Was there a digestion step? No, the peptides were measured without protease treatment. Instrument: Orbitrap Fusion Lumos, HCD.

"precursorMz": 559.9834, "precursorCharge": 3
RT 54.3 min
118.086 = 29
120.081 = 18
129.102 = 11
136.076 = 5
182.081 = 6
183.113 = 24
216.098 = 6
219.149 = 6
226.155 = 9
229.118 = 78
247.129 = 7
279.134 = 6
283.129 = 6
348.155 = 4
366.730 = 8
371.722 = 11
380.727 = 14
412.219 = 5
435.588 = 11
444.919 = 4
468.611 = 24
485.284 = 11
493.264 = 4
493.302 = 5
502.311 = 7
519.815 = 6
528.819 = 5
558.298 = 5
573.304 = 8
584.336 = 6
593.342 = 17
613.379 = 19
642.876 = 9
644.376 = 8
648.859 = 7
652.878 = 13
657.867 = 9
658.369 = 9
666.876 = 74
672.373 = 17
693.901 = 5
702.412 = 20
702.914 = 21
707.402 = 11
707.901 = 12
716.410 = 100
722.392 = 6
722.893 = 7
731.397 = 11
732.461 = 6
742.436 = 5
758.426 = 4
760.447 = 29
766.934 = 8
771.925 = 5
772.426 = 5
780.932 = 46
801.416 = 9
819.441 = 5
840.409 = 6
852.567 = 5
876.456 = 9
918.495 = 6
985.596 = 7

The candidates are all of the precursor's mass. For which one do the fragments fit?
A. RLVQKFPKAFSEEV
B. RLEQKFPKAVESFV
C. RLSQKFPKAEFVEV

Option C. The b and y ions that match come to 4 for A, 3 for B and 15 for C.

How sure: high, 99%
Explained peaks: {"118.086": "y1", "120.081": "immonium F", "216.098": "int SQ", "226.155": "int PK", "229.118": "y2-H2O", "247.129": "y2", "348.155": "int AEF", "371.722": "b6-H2O^2", "380.727": "b6^2", "485.284": "b4", "493.264": "y4", "493.302": "b8^2", "519.815": "b9-H2O^2", "528.819": "b9^2", "573.304": "int PKAEF", "584.336": "b10-H2O^2", "593.342": "b10^2", "613.379": "b5", "657.867": "b11-H2O^2", "658.369": "b11-NH3^2", "666.876": "b11^2", "672.373": "int PKAEFV", "707.402": "b12-H2O^2", "707.901": "b12-NH3^2", "716.410": "b12^2", "742.436": "b6-H2O", "760.447": "b6", "771.925": "b13-H2O^2", "772.426": "b13-H2O^2 isotope", "780.932": "b13^2", "918.495": "y8", "985.596": "b8"}